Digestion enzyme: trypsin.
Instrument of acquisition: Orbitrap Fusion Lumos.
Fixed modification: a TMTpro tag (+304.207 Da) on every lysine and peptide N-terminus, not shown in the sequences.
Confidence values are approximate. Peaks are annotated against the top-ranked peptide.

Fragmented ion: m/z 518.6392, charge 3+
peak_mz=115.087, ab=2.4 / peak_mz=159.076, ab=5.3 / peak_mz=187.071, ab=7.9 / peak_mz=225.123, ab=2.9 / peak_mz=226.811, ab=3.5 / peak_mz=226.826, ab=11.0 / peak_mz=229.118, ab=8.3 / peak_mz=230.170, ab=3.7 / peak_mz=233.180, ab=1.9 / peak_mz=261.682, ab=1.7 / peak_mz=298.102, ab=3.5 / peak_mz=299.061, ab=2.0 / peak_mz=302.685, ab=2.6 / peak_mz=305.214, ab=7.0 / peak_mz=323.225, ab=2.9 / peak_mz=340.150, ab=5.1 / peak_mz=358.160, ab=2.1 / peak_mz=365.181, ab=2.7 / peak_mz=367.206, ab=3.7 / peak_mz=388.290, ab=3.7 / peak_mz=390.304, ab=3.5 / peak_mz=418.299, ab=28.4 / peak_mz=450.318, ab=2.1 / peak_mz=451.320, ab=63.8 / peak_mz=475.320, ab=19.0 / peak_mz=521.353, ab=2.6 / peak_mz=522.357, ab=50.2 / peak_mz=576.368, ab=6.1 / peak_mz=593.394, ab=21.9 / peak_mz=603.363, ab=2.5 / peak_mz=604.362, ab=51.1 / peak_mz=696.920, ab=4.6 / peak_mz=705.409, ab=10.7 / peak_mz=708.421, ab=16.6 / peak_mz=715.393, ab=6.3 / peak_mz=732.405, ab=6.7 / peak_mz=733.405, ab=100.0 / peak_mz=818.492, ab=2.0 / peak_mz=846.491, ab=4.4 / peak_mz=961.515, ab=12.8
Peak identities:
y1 +K	451.32
y2 +A	522.36
y2²⁺	261.68
y3 +A	593.39
y4 +D	708.42
b1 +L	418.30
b2 +G	475.32
b3 +E	604.36
b4 +E	733.41
b5 +L	846.49
b6 +D	961.52
b4-H2O	715.39
a1	390.30
a3	576.37
a4	705.41
a5	818.49
internal GE-CO	159.08
internal GE	187.07
internal LD	229.12
internal ELD-H2O	340.15
internal ELD	358.16
whole tag	305.21
Peptide call: LGEELDAAK [99%]
Mods: only the fixed ones
Precursor mass error: +0.0 ppm
Cleavages seen: 8 of 8
Measured neutral mass: 1552.896 Da
Residues whose order the peaks leave open: none